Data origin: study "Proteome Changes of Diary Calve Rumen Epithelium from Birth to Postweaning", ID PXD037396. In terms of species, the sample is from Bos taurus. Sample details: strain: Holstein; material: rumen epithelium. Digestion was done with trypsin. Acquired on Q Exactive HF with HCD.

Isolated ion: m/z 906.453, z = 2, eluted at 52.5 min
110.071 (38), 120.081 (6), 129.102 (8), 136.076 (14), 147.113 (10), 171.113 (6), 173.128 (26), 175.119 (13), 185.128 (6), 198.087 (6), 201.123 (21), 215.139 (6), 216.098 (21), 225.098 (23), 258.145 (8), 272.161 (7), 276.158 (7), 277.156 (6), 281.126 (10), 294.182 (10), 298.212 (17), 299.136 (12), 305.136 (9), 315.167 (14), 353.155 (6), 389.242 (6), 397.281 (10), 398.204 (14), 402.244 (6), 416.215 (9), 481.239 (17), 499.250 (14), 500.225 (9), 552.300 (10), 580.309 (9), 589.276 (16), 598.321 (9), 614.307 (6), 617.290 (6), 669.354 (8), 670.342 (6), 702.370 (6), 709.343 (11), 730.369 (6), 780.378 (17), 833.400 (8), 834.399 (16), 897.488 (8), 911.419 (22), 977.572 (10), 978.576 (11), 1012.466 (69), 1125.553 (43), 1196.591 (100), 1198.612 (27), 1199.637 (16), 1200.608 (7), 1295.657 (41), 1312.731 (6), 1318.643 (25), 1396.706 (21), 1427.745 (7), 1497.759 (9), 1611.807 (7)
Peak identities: y1 = 175.119 | y4 = 402.244 | y6 = 709.343 | y7 = 780.378 | y8 = 911.419 | y9 = 1012.466 | y10 = 1125.553 | y11 = 1196.591 | y12 = 1295.657 | y13 = 1396.706 | y14 = 1497.759 | y15 = 1611.807 | b2 = 201.123 | b3 = 315.167 | b4 = 416.215 | b4-H2O = 398.204 | b5-H2O = 499.250 | b6-H2O = 598.321 | b7-H2O = 669.354 | b7-NH3 = 670.342 | a2 = 173.128 | internal-VA = 171.113 | internal-AI = 185.128 | internal-NT-H2O = 198.087 | internal-IT = 215.139 | internal-NT = 216.098 | internal-TVA = 272.161 | imm F = 120.081
Best match: TVNTTVAITMAC(cam)FGVAR
ID confidence: very likely
Mods: carbamidomethylation on C12; Molecular formula: C77H130N22O24S2; Monoisotopic mass: 1810.9070 Da; Matched intensity: 56%; Precursor neutral mass: 1810.891 Da; Order not shown by the fragments: T1-V2, C12-F13, G14-A16
Probably co-isolated: HSQFIGYPITLYLEK, 2+, precursor 904.99. Ions: y1 = 147.113 | b2 = 225.098 | y2 = 276.158 | b3 = 353.155 | y3 = 389.242 | b4 = 500.225 | y4 = 552.300